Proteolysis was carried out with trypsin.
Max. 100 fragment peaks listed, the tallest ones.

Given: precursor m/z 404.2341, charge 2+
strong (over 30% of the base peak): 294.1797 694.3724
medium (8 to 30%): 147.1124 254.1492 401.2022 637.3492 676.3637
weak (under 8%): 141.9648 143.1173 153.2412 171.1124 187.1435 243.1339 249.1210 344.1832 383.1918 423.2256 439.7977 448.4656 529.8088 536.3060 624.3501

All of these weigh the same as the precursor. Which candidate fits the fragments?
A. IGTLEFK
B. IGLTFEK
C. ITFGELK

A, that is, IGTLEFK.

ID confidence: 0.99
Assigned peaks: 143.1173 (a2); 147.1124 (y1); 171.1124 (b2); 243.1339 (int(LE)); 254.1492 (b3-H2O); 294.1797 (y2); 344.1832 (int(TLE)); 401.2022 (int(GTLE)); 423.2256 (y3); 536.3060 (y4); 637.3492 (y5); 676.3637 (y6-H2O); 694.3724 (y6)